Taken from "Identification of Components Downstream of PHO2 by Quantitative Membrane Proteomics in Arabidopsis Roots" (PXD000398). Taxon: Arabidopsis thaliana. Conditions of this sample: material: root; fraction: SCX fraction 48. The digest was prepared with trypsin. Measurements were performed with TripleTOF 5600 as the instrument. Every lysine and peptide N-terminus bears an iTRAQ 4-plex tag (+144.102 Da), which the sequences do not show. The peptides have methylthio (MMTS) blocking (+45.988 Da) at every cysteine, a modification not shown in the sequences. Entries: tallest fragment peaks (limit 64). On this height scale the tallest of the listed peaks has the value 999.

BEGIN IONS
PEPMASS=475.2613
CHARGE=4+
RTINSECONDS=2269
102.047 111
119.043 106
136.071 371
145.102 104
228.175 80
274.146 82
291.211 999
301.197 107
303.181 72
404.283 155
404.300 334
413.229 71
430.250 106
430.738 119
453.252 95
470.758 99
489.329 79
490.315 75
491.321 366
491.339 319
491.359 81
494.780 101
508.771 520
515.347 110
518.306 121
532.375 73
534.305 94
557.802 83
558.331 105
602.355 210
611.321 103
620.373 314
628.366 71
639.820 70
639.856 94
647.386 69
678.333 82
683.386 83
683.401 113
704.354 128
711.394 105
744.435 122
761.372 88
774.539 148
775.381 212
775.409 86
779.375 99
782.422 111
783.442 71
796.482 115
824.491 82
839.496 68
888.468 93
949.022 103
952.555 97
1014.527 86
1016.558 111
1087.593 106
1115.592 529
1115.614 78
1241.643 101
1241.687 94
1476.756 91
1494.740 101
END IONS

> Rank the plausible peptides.
ERPTM[Oxidation]IQVYESLK (confident, 99%)

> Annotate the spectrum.
y1 at 291.211, y2 at 404.300, y3 at 491.339, y4 at 620.373, y5 at 783.442, b2 at 430.250, b5 at 775.381, b6 at 888.468, b7++ at 508.771, b8 at 1115.592, b10++ at 704.354, b11 at 1494.740, y4-H2O at 602.355, b2-NH3 at 413.229, b4-NH3 at 611.321, b11-H2O at 1476.756, precursor-H2O++++ at 470.758

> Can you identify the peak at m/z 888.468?
The signal at m/z 888.468 corresponds to b6, namely the first 6 residues (ERPTMI), charge 1+.